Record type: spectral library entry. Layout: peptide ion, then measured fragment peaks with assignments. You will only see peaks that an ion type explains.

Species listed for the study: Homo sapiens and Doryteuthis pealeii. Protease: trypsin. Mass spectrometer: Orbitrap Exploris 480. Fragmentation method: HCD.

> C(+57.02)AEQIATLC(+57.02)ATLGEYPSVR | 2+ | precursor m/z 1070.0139
(175.119, 29%) [y1]
(232.075, 26%) [b2]
(240.098, 8%) [internal EQ-18]
(242.150, 6%) [internal QI]
(258.108, 10%) [internal EQ]
(329.145, 7%) [internal AEQ]
(361.117, 33%) [b3]
(441.245, 7%) [y4-17]
(458.271, 37%) [y4]
(489.175, 38%) [b4]
(574.264, 8%) [a5]
(585.231, 6%) [b5-17]
(602.259, 18%) [b5]
(621.335, 28%) [y5]
(673.294, 7%) [b6]
(750.377, 6%) [y6]
(756.333, 7%) [b7-18]
(774.341, 6%) [b7]
(807.399, 34%) [y7]
(869.422, 7%) [b8-18]
(920.484, 16%) [y8]
(1021.531, 20%) [y9]
(1092.568, 28%) [y10]
(1235.573, 9%) [y11-17]
(1252.598, 81%) [y11]
(1365.682, 39%) [y12]
(1466.729, 66%) [y13]
(1519.764, 8%) [y14-18]
(1537.766, 100%) [y14]
(1650.849, 26%) [y15]
(1778.911, 7%) [y16]
Chance of being right: 99%

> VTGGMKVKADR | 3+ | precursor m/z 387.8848
(131.081, 6%) [internal TG-28]
(141.066, 5%) [internal TG-18]
(158.092, 16%) [y1-17]
(159.076, 9%) [internal TG]
(173.128, 26%) [a2]
(175.118, 100%) [y1]
(183.112, 4%) [b2-18]
(201.123, 11%) [b2]
(216.097, 16%) [internal TGG]
(240.134, 5%) [b3-18]
(260.142, 7%) [internal MK]
(290.146, 4%) [y2]
(358.723, 11%) [y6^2]
(361.183, 16%) [y3]
(424.244, 8%) [y7^2]
(452.755, 13%) [y8^2]
(481.265, 52%) [y9^2]
(489.277, 42%) [y4]
(531.789, 63%) [y10^2]
(546.307, 3%) [a6]
(556.294, 3%) [b6-18]
(574.302, 5%) [b6]
(588.345, 45%) [y5]
(716.439, 21%) [y6]
Chance of being right: 99%

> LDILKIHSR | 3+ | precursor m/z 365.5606
(157.107, 4%) [y1-18]
(175.118, 26%) [y1]
(199.180, 13%) [internal IL-28]
(200.108, 8%) [y3^2]
(201.123, 100%) [a2]
(227.175, 4%) [internal IL]
(229.118, 43%) [b2]
(242.185, 21%) [internal LK]
(262.150, 15%) [y2]
(312.183, 5%) [y5-17^2]
(320.697, 37%) [y5^2]
(342.200, 4%) [b3]
(355.270, 4%) [internal ILK]
(377.239, 29%) [y6^2]
(382.181, 4%) [y3-17]
(399.209, 58%) [y3]
(433.781, 13%) [y7^2]
(482.288, 5%) [y8-18^2]
(491.294, 23%) [y8^2]
(492.329, 4%) [internal LKIH]
(495.263, 4%) [y4-17]
(512.292, 94%) [y4]
(583.381, 5%) [b5]
(640.387, 82%) [y5]
(753.471, 45%) [y6]
Chance of being right: 99%

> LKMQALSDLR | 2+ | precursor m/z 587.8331
(158.092, 8%) [y1-17]
(175.119, 38%) [y1]
(242.186, 21%) [b2]
(288.202, 72%) [y2]
(373.226, 10%) [b3]
(490.266, 6%) [y4]
(531.292, 19%) [y9^2]
(572.325, 9%) [b5]
(603.345, 12%) [y5]
(674.382, 38%) [y6]
(785.415, 10%) [y7-17]
(802.440, 38%) [y7]
(933.479, 100%) [y8]
Chance of being right: 99%

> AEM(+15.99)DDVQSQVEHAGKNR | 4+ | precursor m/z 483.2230
(173.092, 30%) [a2]
(175.119, 24%) [y1]
(186.123, 5%) [internal GK]
(198.087, 7%) [internal QS-18]
(201.087, 19%) [b2]
(216.098, 42%) [internal QS]
(228.133, 5%) [internal VQ]
(249.098, 7%) [internal EH-18]
(263.069, 24%) [internal M(+15.99)D]
(267.108, 7%) [internal EH]
(284.124, 6%) [b3-64]
(289.161, 9%) [y2]
(315.166, 8%) [internal VQS]
(341.690, 40%) [y6^2]
(348.122, 19%) [b3]
(378.096, 41%) [internal M(+15.99)DD]
(397.206, 15%) [y7-18^2]
(406.211, 21%) [y7^2]
(455.745, 41%) [y8^2]
(463.148, 11%) [b4]
(474.277, 46%) [y4]
(507.138, 6%) [internal EM(+15.99)DD]
(510.769, 14%) [y9-18^2]
(511.262, 33%) [y9-17^2]
(514.178, 8%) [b5-64]
(519.775, 13%) [y9^2]
(545.314, 57%) [y5]
(554.780, 9%) [y10-17^2]
(560.160, 9%) [b5-18]
(563.291, 100%) [y10^2]
(578.174, 64%) [b5]
(613.243, 8%) [b6-64]
(618.315, 20%) [y11-18^2]
(618.807, 63%) [y11-17^2]
(627.320, 13%) [y11^2]
(649.248, 9%) [a6]
(677.244, 17%) [b6]
(682.373, 49%) [y6]
(811.416, 47%) [y7]
(910.483, 26%) [y8]
Chance of being right: 99%